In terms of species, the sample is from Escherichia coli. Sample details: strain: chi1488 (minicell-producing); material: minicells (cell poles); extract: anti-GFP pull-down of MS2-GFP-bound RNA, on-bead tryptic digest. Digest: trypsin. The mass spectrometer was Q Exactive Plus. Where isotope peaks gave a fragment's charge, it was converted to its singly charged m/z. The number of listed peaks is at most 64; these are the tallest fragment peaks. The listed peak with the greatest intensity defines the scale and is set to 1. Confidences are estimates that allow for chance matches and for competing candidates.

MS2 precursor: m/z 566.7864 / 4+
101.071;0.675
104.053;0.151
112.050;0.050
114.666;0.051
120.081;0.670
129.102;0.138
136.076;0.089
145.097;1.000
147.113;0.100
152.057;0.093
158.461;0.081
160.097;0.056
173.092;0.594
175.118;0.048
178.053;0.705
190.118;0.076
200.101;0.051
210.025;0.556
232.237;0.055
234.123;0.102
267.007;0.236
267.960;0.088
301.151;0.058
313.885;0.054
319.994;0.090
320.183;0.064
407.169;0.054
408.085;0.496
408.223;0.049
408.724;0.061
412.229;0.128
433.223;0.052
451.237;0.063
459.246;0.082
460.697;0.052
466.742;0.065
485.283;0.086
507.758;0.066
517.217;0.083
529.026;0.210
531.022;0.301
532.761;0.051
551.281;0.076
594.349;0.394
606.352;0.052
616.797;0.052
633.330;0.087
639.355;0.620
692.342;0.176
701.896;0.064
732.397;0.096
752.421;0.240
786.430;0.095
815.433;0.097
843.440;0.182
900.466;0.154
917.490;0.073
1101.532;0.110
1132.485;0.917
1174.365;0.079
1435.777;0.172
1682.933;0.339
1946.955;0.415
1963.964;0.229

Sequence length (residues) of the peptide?
It has 22 residues.

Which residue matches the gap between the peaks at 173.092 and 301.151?
Between the peaks lies a gap of 128.059, matching glutamine (Q), for which the residue mass is 128.059.

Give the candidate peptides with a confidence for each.
TAQPGDHILVMSNGGFGGIHQK
Confidence in the match: 0.99

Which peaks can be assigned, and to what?
101.071 immonium Q, 104.053 immonium M, 120.081 immonium F, 129.102 y1-H2O, 145.097 a2, 147.113 y1, 173.092 b2, 301.151 b3, 320.183 y6^2, 407.169 internal PGDH, 412.229 y3, 507.758 y10^2, 551.281 y11^2, 616.797 y12^2, 633.330 internal PGDHIL, 639.355 y6, 786.430 y7, 843.440 y8, 900.466 y9, 1101.532 y11, 1946.955 y19-NH3, 1963.964 y19